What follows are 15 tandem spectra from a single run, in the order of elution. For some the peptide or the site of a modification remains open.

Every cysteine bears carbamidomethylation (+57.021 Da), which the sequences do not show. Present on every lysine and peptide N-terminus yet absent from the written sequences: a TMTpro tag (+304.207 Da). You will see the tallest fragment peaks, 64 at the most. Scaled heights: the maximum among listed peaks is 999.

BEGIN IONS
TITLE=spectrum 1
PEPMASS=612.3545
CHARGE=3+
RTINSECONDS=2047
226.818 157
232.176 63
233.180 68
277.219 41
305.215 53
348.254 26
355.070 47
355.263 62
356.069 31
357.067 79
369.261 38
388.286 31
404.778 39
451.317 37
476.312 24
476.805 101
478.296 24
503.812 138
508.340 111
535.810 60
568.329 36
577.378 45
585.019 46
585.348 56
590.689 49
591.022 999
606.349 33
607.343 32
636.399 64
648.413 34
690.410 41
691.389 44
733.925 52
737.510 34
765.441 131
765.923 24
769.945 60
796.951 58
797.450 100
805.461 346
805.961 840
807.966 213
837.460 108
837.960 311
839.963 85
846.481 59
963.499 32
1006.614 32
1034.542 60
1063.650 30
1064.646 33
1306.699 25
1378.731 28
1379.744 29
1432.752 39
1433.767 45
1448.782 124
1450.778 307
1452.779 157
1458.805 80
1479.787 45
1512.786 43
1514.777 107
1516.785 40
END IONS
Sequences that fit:
1. KAM(ox)DEQGK, 0.90
Mods: oxidation on M3
Peak annotations:
m/z 591.022: parent-CH4SO(3+)
m/z 765.441: y4
m/z 508.340: y2
m/z 636.399: y3
m/z 535.810: b4(2+)
m/z 1034.542: y7-CH4SO
m/z 305.215: tag ion
m/z 404.778: b2(2+)
m/z 369.261: b1(2+)
m/z 451.317: y1
m/z 737.510: b1
m/z 606.349: parent-H2O(3+)
m/z 963.499: y6-CH4SO
m/z 1006.614: b4-CH4SO
m/z 478.296: b3(2+)

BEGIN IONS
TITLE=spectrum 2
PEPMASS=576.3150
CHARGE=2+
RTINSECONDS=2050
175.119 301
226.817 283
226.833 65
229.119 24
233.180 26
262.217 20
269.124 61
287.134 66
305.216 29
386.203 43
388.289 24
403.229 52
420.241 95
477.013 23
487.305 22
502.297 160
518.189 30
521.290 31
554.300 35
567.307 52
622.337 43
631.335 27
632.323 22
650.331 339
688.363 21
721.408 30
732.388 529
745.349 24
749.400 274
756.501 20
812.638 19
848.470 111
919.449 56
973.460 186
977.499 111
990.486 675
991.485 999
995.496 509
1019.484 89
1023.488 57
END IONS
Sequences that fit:
1. DTEVVER, 0.99
Mods: only the fixed ones
Peak annotations:
m/z 732.388: y6
m/z 650.331: b3
m/z 175.119: y1
m/z 749.400: b4
m/z 502.297: y4
m/z 848.470: b5
m/z 420.241: b1
m/z 287.134: y2-NH3
m/z 403.229: y3
m/z 567.307: parent-H2O(2+)
m/z 386.203: y3-NH3
m/z 622.337: a3
m/z 521.290: b2
m/z 721.408: a4
m/z 305.216: tag ion
m/z 631.335: y5
m/z 229.119: EV internal
m/z 632.323: b3-H2O

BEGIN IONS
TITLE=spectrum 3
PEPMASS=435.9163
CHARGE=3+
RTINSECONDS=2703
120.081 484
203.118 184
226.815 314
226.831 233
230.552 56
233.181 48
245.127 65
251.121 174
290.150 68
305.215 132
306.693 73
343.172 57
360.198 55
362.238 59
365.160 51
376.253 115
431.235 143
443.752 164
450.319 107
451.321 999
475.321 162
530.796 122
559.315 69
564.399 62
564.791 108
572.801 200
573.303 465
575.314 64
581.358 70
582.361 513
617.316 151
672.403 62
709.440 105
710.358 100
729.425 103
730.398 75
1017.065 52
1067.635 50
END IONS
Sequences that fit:
1. DRLWANAR, 0.90
Mods: only the fixed ones
Peak annotations:
m/z 443.752: y7(2+)
m/z 617.316: y5
m/z 431.235: y4
m/z 305.215: tag ion
m/z 530.796: b6(2+)
m/z 730.398: y6
m/z 559.315: b2-NH3
m/z 672.403: b3-NH3
m/z 343.172: y3-NH3
m/z 360.198: y3

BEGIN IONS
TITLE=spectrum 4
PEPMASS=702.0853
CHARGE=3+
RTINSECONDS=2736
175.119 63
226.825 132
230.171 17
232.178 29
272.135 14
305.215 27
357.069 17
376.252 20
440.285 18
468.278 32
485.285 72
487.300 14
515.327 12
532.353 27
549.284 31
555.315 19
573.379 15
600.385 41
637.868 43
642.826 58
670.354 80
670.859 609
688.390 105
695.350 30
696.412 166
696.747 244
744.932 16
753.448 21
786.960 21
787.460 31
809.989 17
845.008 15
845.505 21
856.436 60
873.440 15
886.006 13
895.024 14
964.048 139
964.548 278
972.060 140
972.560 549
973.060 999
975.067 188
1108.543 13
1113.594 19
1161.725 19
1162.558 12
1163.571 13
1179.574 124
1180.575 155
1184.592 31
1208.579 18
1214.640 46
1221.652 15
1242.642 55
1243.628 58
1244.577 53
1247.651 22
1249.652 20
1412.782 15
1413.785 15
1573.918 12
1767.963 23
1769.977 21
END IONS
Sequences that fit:
1. ARPQGEKELAQLR, 0.90
Mods: only the fixed ones
Peak annotations:
m/z 696.747: parent-NH3(3+) iso1
m/z 696.412: parent-NH3(3+)
m/z 175.119: y1
m/z 600.385: y5
m/z 787.460: y11(2+) iso1
m/z 532.353: b2
m/z 305.215: tag ion
m/z 845.505: b10(2+) iso1
m/z 786.960: y11(2+)
m/z 376.252: b1
m/z 1161.725: y7
m/z 845.008: b10(2+)
m/z 487.300: y4
m/z 515.327: b2-NH3

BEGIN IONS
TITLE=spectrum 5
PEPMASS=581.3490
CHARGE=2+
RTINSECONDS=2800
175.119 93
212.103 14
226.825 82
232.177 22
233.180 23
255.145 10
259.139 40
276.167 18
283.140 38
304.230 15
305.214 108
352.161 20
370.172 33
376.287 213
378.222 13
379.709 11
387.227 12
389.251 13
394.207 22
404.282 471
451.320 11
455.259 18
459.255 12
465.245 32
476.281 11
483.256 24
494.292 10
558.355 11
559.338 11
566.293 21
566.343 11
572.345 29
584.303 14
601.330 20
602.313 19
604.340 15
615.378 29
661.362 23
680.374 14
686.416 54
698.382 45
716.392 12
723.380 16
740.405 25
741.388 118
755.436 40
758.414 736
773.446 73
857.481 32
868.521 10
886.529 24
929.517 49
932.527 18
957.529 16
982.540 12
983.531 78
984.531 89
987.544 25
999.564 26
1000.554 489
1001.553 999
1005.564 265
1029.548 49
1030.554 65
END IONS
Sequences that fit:
1. VPGGASLTR, 0.99
Mods: only the fixed ones
Peak annotations:
m/z 758.414: y8
m/z 404.282: b1
m/z 376.287: a1
m/z 741.388: y8-NH3
m/z 305.214: tag ion
m/z 175.119: y1
m/z 773.446: b6
m/z 686.416: b5
m/z 259.139: y2-NH3
m/z 755.436: b6-H2O
m/z 283.140: PGGA internal
m/z 370.172: PGGAS internal
m/z 572.345: parent-H2O(2+)
m/z 615.378: b4
m/z 740.405: y8-H2O
m/z 886.529: b7
m/z 483.256: PGGASL internal
m/z 661.362: y7
m/z 276.167: y2
m/z 604.340: y6
m/z 212.103: PGG internal
m/z 389.251: y3
m/z 459.255: y4-NH3
m/z 558.355: b3
m/z 379.709: y8(2+)
m/z 476.281: y4
m/z 868.521: b7-H2O

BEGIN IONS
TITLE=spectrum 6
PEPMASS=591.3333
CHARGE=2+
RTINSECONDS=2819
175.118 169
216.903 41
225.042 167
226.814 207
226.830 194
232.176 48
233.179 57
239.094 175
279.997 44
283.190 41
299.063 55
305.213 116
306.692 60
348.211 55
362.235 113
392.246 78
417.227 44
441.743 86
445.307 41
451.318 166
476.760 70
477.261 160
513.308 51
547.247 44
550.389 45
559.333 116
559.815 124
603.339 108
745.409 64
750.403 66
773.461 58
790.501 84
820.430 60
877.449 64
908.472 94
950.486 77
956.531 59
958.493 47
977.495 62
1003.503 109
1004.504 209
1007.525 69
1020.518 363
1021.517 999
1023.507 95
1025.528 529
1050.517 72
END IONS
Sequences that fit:
1. GPGSFTGVR, 0.90
Mods: only the fixed ones
Peak annotations:
m/z 175.118: y1
m/z 305.213: tag ion
m/z 362.235: b1
m/z 603.339: b4
m/z 908.472: b7
m/z 750.403: b5
m/z 820.430: y8

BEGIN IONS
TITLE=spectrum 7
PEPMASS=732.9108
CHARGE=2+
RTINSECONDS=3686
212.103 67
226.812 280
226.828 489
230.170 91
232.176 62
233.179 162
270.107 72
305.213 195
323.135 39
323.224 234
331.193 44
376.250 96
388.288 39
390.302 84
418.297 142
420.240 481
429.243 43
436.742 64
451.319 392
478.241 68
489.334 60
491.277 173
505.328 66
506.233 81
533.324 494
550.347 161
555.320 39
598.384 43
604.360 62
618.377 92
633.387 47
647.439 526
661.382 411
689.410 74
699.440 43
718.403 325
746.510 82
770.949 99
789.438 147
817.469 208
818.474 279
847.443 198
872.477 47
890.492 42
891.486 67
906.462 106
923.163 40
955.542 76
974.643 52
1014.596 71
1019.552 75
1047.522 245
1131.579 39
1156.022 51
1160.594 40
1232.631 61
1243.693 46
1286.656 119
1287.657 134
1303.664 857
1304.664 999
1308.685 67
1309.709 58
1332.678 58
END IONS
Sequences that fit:
1. IAEACGITGIR, 0.45
2. IAEACGITGLR, 0.45
The sequence fits with Ile and with Leu.
Peak annotations (top candidate):
m/z 1047.522: y10
m/z 847.443: y8
m/z 305.213: tag ion
m/z 418.297: b1
m/z 906.462: b6
m/z 618.377: b3
m/z 390.302: a1
m/z 1019.552: b7
m/z 689.410: b4
m/z 489.334: b2
m/z 429.243: y4-NH3
Likely co-fragmented peptide: ADLNVPVK (2+, m/z 732.46): y1 451.319, b2 491.277, b3 604.360, y3 647.439, b4 718.403, y4 746.510, b5 817.469

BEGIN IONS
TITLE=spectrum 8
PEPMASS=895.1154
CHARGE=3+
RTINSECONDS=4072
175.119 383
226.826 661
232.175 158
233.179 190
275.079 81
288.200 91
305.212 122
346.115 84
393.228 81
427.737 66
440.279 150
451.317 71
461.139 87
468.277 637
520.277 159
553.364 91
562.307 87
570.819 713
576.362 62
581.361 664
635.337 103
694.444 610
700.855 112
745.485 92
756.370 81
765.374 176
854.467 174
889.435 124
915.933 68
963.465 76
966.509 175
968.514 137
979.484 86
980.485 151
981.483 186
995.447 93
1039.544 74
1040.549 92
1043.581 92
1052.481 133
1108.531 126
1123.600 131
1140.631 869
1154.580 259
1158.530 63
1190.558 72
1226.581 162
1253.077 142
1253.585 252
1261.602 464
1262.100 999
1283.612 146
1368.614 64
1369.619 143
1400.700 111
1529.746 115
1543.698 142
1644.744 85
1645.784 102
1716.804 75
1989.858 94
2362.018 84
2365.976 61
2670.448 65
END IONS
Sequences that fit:
1. YLLCNADEMEPGTYKDR, 0.99
Mods: only the fixed ones
Peak annotations:
m/z 1140.631: y7
m/z 570.819: y7(2+)
m/z 581.361: b2
m/z 468.277: b1
m/z 694.444: b3
m/z 175.119: y1
m/z 1154.580: b7
m/z 765.374: y10(2+)
m/z 854.467: b4
m/z 440.279: a1
m/z 1283.612: b8
m/z 1543.698: b10
m/z 968.514: b5
m/z 1123.600: y7-NH3
m/z 1108.531: y16(2+)
m/z 889.435: parent-NH3(3+)
m/z 305.212: tag ion
m/z 1529.746: y10
m/z 700.855: y9(2+)
m/z 1400.700: y9
m/z 635.337: y8(2+)
m/z 1989.858: y14
m/z 995.447: y14(2+)
m/z 1043.581: y6
m/z 1040.549: b6 iso1
m/z 553.364: a2
m/z 461.139: CNAD internal
m/z 562.307: y7-NH3(2+)
m/z 1644.744: y11
m/z 346.115: CNA internal
m/z 275.079: CN internal
m/z 756.370: y10-H2O(2+)
m/z 1039.544: b6

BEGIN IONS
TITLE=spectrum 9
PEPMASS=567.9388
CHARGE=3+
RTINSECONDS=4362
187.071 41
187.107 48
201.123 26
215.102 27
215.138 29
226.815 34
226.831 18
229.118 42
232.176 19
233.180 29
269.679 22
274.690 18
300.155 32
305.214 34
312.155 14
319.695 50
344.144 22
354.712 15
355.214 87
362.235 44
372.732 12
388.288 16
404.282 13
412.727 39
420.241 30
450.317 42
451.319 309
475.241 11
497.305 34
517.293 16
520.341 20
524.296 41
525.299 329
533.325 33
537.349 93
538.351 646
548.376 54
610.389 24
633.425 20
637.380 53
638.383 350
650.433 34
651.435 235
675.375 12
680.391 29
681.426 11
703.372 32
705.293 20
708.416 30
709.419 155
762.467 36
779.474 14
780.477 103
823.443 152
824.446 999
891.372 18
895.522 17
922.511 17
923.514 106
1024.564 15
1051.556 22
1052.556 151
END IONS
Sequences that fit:
1. VEFMWDDYHR, 0.90
Mods: only the fixed ones
Peak annotations:
m/z 305.214: tag ion
m/z 533.325: b2
m/z 680.391: b3
m/z 344.144: y5-H2O(2+)
m/z 705.293: y5
m/z 891.372: y6
m/z 404.282: b1
m/z 475.241: y3

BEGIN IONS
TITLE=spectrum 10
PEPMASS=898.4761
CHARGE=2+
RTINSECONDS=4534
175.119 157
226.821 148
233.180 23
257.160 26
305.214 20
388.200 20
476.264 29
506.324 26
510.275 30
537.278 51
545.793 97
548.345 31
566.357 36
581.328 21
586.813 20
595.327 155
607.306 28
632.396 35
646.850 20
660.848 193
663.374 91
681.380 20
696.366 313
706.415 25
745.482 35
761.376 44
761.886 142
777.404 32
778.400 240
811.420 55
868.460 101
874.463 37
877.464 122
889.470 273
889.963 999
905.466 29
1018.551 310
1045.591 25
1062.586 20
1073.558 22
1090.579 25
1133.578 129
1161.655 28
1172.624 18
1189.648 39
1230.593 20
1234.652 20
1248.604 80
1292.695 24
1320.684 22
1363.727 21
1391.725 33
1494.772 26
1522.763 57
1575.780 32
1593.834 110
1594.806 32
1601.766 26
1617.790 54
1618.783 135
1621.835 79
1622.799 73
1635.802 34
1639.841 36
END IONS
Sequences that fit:
1. SRDDLQAVMAMVR, 0.99
Mods: only the fixed ones
Peak annotations:
m/z 889.963: parent-NH3(2+)
m/z 696.366: b10(2+)
m/z 1018.551: y9
m/z 889.470: parent-H2O(2+)
m/z 778.400: b4
m/z 660.848: b9(2+)
m/z 175.119: y1
m/z 595.327: b8(2+)
m/z 761.886: b11(2+)
m/z 1133.578: y10
m/z 1593.834: a12
m/z 545.793: b7(2+)
m/z 663.374: b3
m/z 1248.604: y11
m/z 1621.835: b12
m/z 1522.763: b11
m/z 811.420: b12(2+)
m/z 537.278: b7-NH3(2+)
m/z 761.376: b4-NH3
m/z 1189.648: b8
m/z 874.463: b5-NH3
m/z 1391.725: b10
m/z 777.404: y7
m/z 548.345: b2
m/z 510.275: b6(2+)
m/z 905.466: y8
m/z 476.264: y4
m/z 607.306: y5
m/z 1161.655: a8
m/z 1494.772: a11
m/z 257.160: y2-NH3
m/z 1090.579: b7
m/z 1292.695: a9
m/z 1073.558: b7-NH3
m/z 1320.684: b9
m/z 1363.727: a10
m/z 388.200: y3-NH3
m/z 586.813: b8-NH3(2+)
m/z 1062.586: a7
m/z 305.214: tag ion
m/z 1230.593: y11-H2O
m/z 1172.624: b8-NH3

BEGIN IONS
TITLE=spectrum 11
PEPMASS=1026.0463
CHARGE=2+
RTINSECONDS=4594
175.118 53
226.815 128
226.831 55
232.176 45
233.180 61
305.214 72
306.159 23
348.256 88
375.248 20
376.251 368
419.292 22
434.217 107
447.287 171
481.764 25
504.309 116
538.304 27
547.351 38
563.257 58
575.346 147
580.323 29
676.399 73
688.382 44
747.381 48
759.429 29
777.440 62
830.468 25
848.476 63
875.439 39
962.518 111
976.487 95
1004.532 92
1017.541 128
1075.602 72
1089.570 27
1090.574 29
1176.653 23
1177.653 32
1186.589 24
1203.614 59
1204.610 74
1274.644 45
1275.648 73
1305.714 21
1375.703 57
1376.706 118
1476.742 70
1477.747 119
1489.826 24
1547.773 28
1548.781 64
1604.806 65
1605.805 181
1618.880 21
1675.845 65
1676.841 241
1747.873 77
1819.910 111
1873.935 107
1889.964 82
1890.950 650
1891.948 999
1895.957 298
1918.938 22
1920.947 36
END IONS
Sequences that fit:
1. AAGATTANITQAIEQMR, 0.99
Mods: only the fixed ones
Peak annotations:
m/z 376.251: b1
m/z 447.287: b2
m/z 575.346: b4
m/z 1017.541: parent-NH3(2+)
m/z 1477.747: y13 iso1
m/z 504.309: b3
m/z 962.518: b8
m/z 434.217: y3
m/z 976.487: y8
m/z 348.256: a1
m/z 1204.610: y10 iso1
m/z 676.399: b5
m/z 305.214: tag ion
m/z 1075.602: b9
m/z 1476.742: y13
m/z 1604.806: y15
m/z 1675.845: y16
m/z 848.476: b7
m/z 777.440: b6
m/z 1203.614: y10
m/z 563.257: y4
m/z 1375.703: y12
m/z 175.118: y1
m/z 747.381: y6
m/z 1274.644: y11
m/z 875.439: y7
m/z 547.351: a4
m/z 1177.653: b10 iso1
m/z 1090.574: y9 iso1
m/z 759.429: b6-H2O
m/z 1547.773: y14
m/z 1089.570: y9
m/z 830.468: b7-H2O
m/z 1186.589: y10-NH3
m/z 1176.653: b10
m/z 306.159: y2
m/z 419.292: a2

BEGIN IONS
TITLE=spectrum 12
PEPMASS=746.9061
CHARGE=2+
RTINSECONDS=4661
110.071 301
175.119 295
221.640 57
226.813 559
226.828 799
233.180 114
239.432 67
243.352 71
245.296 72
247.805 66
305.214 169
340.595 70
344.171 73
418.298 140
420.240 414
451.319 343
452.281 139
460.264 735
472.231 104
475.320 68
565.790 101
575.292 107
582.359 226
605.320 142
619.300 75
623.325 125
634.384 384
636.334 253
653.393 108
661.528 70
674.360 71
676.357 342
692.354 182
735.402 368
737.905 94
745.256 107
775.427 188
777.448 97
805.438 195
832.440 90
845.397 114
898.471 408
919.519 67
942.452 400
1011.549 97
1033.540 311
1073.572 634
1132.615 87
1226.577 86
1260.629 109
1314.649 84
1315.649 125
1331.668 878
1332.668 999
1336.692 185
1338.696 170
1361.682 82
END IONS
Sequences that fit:
1. DGSQLLDVWR, 0.98
Mods: only the fixed ones
Peak annotations:
m/z 460.264: y3
m/z 1073.572: y9
m/z 420.240: b1
m/z 1033.540: b7
m/z 175.119: y1
m/z 805.438: b5
m/z 692.354: b4
m/z 305.214: tag ion
m/z 575.292: y4
m/z 737.905: parent-H2O(2+)
m/z 1132.615: b8
m/z 344.171: y2-NH3

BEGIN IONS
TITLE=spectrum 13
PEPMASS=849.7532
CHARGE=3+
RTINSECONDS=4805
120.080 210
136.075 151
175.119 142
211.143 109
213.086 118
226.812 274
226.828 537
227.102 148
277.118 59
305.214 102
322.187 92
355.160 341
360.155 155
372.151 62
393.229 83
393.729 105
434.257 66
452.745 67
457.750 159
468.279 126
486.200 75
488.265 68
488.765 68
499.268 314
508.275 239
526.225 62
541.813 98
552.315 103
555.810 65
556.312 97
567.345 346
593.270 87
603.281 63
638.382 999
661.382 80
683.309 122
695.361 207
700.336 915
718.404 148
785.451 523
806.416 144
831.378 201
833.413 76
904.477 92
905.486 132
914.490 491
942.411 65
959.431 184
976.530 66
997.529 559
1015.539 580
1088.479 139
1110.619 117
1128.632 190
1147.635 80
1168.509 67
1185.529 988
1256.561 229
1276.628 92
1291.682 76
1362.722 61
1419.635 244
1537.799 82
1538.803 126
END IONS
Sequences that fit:
1. YVAFETIYAPEQMPGQQDR, 0.99
Mods: only the fixed ones
Peak annotations:
m/z 638.382: b3
m/z 1185.529: y10
m/z 700.336: y6
m/z 1015.539: b6
m/z 997.529: b6-H2O
m/z 785.451: b4
m/z 914.490: b5
m/z 567.345: b2
m/z 355.160: PEQ internal
m/z 1419.635: y12
m/z 1256.561: y11
m/z 120.080: Imm-F
m/z 831.378: y7
m/z 1128.632: b7
m/z 959.431: y8
m/z 136.075: Imm-Y
m/z 227.102: PE internal
m/z 175.119: y1
m/z 1088.479: y9
m/z 468.279: b1
m/z 683.309: y6-NH3
m/z 1110.619: b7-H2O
m/z 305.214: tag ion
m/z 593.270: y10(2+)
m/z 1291.682: b8
m/z 486.200: PEQM internal
m/z 1168.509: y10-NH3
m/z 942.411: y8-NH3
m/z 603.281: y5
m/z 526.225: PGQQD internal
m/z 372.151: QQD internal
m/z 1362.722: b9
m/z 277.118: FE internal

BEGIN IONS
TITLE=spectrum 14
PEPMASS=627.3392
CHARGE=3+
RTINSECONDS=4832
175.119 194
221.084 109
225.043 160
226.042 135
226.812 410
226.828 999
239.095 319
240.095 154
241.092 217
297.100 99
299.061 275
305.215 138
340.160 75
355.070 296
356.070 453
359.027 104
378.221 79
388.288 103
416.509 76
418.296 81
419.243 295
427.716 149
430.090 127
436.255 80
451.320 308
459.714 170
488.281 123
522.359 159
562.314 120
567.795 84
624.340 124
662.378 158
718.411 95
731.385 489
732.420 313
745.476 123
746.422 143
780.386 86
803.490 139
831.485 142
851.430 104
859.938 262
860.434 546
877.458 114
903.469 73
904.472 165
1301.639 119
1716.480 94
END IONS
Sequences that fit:
1. DRAENLMIVDLMR, 0.90
Mods: only the fixed ones
Peak annotations:
m/z 860.434: y7-NH3
m/z 731.385: b10(2+)
m/z 419.243: y3
m/z 175.119: y1
m/z 746.422: y6
m/z 305.215: tag ion
m/z 624.340: b8(2+)
m/z 877.458: y7
m/z 567.795: b7(2+)
Likely co-fragmented peptide: GEAIGVIAAQSIGEPGTQLTMR (4+, m/z 626.59): b3 562.314, b5 732.420, b6 831.485, y8 903.469

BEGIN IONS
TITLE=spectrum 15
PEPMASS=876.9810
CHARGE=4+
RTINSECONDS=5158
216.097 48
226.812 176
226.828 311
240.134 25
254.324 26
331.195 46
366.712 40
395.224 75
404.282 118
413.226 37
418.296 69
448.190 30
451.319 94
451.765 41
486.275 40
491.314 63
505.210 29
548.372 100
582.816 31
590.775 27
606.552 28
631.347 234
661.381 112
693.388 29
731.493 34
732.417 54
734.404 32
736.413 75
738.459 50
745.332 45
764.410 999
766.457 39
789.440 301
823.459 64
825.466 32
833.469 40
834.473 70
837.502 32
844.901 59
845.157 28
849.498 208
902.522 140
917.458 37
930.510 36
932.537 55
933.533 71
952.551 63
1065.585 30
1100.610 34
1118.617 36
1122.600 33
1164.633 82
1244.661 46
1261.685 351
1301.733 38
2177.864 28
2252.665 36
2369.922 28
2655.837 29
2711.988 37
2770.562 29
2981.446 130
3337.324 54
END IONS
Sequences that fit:
1. IQDAGLSQISVTNSAINNLPPDVDLVITHR, 0.90
Mods: only the fixed ones
Peak annotations:
m/z 1261.685: y11
m/z 789.440: b5
m/z 631.347: y11(2+)
m/z 902.522: b6
m/z 661.381: b3
m/z 1164.633: y10
m/z 418.296: b1
m/z 952.551: y8
m/z 732.417: b4
m/z 738.459: y6
m/z 1244.661: y11-NH3
m/z 413.226: y3
m/z 582.816: y10(2+)

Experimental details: Digestion enzyme: trypsin. MS used: Orbitrap Fusion Lumos.